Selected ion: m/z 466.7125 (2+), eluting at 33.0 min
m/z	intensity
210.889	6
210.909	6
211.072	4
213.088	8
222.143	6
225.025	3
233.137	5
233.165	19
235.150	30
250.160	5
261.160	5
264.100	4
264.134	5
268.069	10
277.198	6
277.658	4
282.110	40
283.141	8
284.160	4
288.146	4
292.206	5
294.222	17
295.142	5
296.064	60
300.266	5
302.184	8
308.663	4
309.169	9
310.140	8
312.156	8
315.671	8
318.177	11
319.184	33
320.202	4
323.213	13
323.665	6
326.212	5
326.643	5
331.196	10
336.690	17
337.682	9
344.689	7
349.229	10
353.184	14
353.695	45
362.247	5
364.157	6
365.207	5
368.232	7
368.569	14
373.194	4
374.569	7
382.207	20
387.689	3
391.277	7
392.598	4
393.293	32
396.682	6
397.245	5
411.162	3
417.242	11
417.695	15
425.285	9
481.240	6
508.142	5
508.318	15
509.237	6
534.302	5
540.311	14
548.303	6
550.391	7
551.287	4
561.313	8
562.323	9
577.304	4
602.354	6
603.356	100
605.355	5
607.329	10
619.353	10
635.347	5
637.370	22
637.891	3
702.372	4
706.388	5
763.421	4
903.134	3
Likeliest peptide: S(+79.97)QDEVLR(+6.02)
Conf.: 80%
Alternative assignments: S(+79.97)QEDVLR(+6.02) (confidence 5%); something unlisted (confidence 15%)
These differ by one swap of neighbours.
Annotation (best match): 294.222 -> y2, 393.293 -> y3, 637.370 -> y5, 319.184 -> y5^2, 296.064 -> b2, 277.198 -> y2-NH3, 619.353 -> y5-H2O, 268.069 -> a2

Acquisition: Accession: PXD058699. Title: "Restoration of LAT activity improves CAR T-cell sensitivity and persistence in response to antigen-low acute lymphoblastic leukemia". Species: Homo sapiens. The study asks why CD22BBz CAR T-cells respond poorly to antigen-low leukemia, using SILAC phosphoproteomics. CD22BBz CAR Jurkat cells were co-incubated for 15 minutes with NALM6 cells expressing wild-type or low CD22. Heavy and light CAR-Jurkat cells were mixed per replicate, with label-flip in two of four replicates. Sample conditions: strain: Jurkat (CD22BBz CAR clone) co-incubated with NALM6; material: cells; time: 15 min co-incubation; extract: phosphopeptides (TiO2 and Fe-NTA enrichment); fraction: high pH fraction 5. Proteins were proteolysed with trypsin. Instrument: Q Exactive HF-X (fragmentation by HCD).